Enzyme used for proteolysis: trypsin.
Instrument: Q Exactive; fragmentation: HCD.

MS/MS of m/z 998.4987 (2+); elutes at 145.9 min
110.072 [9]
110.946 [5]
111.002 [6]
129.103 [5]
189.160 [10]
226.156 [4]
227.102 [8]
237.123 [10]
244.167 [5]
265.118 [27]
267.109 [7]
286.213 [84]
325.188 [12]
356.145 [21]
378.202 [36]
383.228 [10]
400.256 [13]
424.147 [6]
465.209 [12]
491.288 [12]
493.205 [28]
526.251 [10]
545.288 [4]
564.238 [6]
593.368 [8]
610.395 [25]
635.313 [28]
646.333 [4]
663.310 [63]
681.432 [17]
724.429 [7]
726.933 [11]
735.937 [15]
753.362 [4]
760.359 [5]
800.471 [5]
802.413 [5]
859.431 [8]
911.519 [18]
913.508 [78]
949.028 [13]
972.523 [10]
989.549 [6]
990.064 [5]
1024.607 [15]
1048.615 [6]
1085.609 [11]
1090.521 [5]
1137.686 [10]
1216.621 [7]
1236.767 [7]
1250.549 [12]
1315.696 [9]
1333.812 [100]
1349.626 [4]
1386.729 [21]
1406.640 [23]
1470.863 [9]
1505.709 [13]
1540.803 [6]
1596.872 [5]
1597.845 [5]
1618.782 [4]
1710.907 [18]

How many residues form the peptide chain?
17 residues long.

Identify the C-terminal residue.
The residue is lysine (K).

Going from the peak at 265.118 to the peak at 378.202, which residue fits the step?
The separation is 113.084, consistent with leucine or isoleucine (L/I) at residue mass 113.084.

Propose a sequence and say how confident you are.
{"TYLIVGVC[Carbamidomethyl]SDELTHNFK": "high"}

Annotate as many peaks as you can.
Imm-H 110.072, y1-H2O 129.103, a2 237.123, b2 265.118, b3 378.202, b4 491.288, y4 545.288, y5 646.333, y13^2 753.362, y9 1090.521, y10 1250.549, y11 1349.626, y12 1406.640, y13 1505.709, y14 1618.782

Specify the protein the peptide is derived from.
Choline-phosphate cytidylyltransferase A (PCYT1A, P49585, Homo sapiens), residues 106 to 122; number of other genes with the same peptide: 6.

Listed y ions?
y4, y5, y9, y10, y11, y12, y13 and y14.